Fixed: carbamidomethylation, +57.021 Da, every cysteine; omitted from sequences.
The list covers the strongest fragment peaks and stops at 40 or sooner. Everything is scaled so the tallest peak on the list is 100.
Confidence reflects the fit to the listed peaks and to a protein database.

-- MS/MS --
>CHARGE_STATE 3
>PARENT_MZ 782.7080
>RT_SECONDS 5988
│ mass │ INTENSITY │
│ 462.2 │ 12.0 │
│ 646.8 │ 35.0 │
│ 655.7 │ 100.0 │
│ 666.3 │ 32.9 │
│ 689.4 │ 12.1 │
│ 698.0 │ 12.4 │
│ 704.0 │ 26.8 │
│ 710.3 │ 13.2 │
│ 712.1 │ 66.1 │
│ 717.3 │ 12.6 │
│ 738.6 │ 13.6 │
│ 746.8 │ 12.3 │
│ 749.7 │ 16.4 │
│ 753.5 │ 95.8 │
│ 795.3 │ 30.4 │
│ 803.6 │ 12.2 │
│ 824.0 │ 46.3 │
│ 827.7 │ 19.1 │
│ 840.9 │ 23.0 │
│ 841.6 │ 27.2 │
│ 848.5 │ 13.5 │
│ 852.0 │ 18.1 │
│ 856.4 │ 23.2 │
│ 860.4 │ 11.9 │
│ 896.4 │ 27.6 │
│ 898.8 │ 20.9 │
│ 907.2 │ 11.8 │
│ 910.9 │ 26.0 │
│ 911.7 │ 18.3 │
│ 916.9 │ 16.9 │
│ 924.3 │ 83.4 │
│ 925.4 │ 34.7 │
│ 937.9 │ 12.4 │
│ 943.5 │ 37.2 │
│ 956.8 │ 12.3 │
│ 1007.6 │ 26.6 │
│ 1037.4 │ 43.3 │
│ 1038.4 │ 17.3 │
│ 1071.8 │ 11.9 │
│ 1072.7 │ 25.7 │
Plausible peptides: {"DVRLPEGELGNEIEEGFEEGK": "highly likely"}
Modifications: none
Precursor mass error: -0.1 ppm
Cleavages seen: 8 of 20
Protein match: Eukaryotic translation initiation factor 5A-2 (tif51b, Q9UST4)
Residues: 125-145
Organism: Schizosaccharomyces pombe
Neutral mass: 2345.102 Da
Peak assignments: {"462.2": "y4", "655.7": "b12^2", "666.3": "y6", "710.3": "b6", "712.1": "b13^2", "795.3": "y7", "840.9": "b15^2", "860.4": "b16-H2O^2", "896.4": "b8", "924.3": "y8", "925.4": "y8 isotope", "1007.6": "b18^2", "1037.4": "y9", "1038.4": "y9 isotope"}

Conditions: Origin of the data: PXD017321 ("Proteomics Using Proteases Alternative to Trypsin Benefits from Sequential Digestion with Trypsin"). Sample origin: Schizosaccharomyces pombe OY26. Sample details: strain: oy26; material: whole cell lysate; extract: in-gel digest with AspN. The sample was digested using Asp-N. Instrument: LTQ Orbitrap Elite, CID. The fragment scans are low resolution (about ±0.5 m/z).